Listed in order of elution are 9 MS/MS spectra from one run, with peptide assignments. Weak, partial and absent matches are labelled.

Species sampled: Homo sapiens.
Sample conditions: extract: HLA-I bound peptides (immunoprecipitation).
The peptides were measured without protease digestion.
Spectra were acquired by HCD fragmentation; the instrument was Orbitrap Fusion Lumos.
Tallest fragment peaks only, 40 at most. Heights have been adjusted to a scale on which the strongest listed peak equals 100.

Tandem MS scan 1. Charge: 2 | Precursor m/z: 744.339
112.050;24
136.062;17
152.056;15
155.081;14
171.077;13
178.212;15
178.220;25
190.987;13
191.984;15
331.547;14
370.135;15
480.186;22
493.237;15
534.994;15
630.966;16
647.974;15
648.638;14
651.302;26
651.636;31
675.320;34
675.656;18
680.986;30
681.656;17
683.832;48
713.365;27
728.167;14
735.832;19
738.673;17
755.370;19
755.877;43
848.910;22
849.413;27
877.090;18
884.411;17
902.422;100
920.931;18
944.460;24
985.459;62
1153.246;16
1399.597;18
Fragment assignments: no ion series assigned
Candidate sequences: no confident match

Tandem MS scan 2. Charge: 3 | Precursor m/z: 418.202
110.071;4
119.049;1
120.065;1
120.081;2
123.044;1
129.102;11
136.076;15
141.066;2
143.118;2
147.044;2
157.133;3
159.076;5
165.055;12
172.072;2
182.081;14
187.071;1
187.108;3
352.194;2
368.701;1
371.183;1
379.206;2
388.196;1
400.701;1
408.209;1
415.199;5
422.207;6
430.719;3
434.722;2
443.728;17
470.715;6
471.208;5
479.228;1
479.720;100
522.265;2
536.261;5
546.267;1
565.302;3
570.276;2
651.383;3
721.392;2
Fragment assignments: y(1) +Y 182.081, Y immonium 136.076
Candidate sequences:
* AGIPAMSTNDLY | tentative
* TGFATAFDFLY | doubtful

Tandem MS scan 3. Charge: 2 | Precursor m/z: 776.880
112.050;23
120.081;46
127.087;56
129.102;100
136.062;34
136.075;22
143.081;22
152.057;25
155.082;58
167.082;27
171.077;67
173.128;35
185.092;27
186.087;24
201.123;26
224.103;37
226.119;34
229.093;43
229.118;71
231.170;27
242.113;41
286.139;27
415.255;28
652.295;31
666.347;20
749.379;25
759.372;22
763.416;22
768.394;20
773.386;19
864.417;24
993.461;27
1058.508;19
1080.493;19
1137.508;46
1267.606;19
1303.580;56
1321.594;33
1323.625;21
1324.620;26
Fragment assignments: no ion series assigned
Candidate sequences: no peptide assigned

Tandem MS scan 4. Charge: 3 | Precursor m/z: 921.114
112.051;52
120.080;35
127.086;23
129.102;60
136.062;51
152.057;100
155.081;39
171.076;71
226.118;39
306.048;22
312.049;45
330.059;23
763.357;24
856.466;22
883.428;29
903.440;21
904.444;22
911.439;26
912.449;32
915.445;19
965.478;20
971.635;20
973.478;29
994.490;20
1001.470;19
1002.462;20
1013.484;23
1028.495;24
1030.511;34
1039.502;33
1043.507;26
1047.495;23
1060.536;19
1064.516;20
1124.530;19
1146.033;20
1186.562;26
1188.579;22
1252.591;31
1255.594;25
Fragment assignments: no ion series assigned
Candidate sequences: unknown

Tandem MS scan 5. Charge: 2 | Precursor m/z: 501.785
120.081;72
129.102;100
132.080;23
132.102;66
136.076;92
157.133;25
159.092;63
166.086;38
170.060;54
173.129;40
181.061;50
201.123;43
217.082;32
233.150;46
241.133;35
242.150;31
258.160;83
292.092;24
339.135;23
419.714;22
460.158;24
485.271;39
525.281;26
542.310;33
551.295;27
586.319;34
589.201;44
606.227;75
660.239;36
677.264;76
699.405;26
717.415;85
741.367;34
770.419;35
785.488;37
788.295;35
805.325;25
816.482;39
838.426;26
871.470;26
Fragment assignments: y(1) +L 132.102, y(2) +T 233.150, y(6) 717.415, y(7) +V 816.482, b(4) 542.310, b(6) +ID 770.419, b(7) +T 871.470, y(6)-H2O 699.405, b(4)-NH3 525.281, a(2) 258.160, KQID internal 485.271, W immonium 159.092
Candidate sequences:
* WVKQIDTL | fairly confident
Explained intensity: 32%
Protein's organism: Homo sapiens
Stretches of unproven order: K3-Q4, I5-D6

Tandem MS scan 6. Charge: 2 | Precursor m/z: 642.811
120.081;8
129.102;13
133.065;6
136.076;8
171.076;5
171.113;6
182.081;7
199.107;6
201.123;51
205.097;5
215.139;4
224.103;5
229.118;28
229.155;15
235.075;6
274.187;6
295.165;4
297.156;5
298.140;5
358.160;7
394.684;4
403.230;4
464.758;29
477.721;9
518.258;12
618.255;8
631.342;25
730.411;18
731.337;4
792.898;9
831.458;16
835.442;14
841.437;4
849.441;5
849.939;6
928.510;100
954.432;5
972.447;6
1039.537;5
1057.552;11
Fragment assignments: y(1) +Y 182.081, y(2) +I 295.165, b(2) +SM(ox) 235.075, b(6) 618.255, b(7) +L 731.337, y(8)-NH3 849.441, b(2)-CH4SO 171.076, b(10)-H2O 972.447, b(11)-CH4SO 1039.537, Y immonium 136.076
Candidate sequences:
* SM(ox)SPAQLGTTIY | fairly confident
Explained intensity: 12%
Protein's organism: Homo sapiens
Stretches of unproven order: S1-M2, S3-Q6, G8-T10
Further peaks fit a co-eluting peptide: DLEPTVIDEVR, 2+, precursor 643.34. Ions: b(2) 229.118, y(2) 274.187, b(3) 358.160, y(3) 403.230, y(4) 518.258, y(5) 631.342, y(6) 730.411, y(7) 831.458, y(8) 928.510, y(9) 1057.552

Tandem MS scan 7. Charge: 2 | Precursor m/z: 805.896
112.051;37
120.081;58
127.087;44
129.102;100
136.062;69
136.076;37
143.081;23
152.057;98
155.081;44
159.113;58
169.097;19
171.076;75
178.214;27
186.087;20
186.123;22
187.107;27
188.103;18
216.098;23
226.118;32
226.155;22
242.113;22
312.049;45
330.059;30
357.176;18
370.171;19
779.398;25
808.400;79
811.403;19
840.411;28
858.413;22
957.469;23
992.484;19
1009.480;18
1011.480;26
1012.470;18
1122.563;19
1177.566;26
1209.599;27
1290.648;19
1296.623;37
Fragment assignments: y(8) 1009.480, y(9) +L 1122.563, y(10) +S 1209.599, y(11) +S 1296.623, b(2) +SV 187.107, b(2)-H2O 169.097, a(2) 159.113, Y immonium 136.076
Candidate sequences:
* SVQSSLVM(ox)HPIYAY | fairly confident
Explained intensity: 17%
Protein's organism: Homo sapiens
Stretches of unproven order: S1-V2, V7-Y14

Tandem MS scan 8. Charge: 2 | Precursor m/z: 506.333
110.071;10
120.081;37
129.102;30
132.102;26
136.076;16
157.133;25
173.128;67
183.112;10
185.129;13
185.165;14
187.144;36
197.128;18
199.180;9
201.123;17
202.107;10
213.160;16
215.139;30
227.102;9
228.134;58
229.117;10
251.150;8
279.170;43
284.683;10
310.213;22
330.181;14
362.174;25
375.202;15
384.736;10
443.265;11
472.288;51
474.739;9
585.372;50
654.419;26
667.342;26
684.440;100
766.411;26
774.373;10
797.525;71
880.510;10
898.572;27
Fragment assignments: y(1) +L 132.102, y(4) +PRS 472.288, y(5) +I 585.372, y(6) +V 684.440, y(7) +I 797.525, y(8) +T 898.572, b(2) +IT 215.139, y(2)-H2O 201.123, y(4)-NH3++ 228.134, b(2)-H2O 197.128, b(3)-H2O 310.213, a(2) 187.144, IV-CO internal 185.165, IV internal 213.160
Candidate sequences:
* ITIVIPRSL | fairly confident
Explained intensity: 52%
Stretches of unproven order: P6-S8

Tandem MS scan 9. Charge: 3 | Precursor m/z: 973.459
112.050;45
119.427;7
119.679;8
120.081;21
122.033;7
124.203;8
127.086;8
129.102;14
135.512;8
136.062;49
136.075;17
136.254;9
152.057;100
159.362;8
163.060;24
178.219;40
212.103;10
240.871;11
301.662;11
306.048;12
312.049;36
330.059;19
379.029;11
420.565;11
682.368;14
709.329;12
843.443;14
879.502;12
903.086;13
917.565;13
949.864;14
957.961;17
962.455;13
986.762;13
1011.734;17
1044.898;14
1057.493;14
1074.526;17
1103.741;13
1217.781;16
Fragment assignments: no ion series assigned
Candidate sequences: none found